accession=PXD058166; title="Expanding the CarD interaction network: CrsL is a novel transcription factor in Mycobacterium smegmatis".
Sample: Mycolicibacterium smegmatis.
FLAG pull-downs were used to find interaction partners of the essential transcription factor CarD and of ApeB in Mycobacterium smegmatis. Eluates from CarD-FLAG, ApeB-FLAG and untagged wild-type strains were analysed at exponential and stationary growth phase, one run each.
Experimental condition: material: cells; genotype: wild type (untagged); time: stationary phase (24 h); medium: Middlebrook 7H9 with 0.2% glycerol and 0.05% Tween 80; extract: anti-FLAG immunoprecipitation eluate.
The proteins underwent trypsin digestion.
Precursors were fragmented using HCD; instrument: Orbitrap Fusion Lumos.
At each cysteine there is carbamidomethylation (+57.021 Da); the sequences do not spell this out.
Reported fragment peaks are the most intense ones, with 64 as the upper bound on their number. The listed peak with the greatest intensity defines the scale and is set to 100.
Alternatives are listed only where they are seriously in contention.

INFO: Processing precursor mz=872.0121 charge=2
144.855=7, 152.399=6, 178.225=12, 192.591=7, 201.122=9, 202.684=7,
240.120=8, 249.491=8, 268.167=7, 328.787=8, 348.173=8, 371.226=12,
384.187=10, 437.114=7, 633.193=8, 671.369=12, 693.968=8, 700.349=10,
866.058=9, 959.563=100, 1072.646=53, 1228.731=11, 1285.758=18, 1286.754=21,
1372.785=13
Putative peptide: GLVTSGGVLPALYLVAGR
Probability: 90%
Calculated monoisotopic mass: 1742.0091 Da
Intensity explained: 66%
Neutral mass: 1742.010 Da
Termini: one end was not made by the enzyme
Annotated peaks:
959.56: y9
1072.65: y10
1228.73: y12
1285.76: y13
1372.79: y14
371.23: b4
671.37: b8
201.12: int VT
1286.75: y13 iso1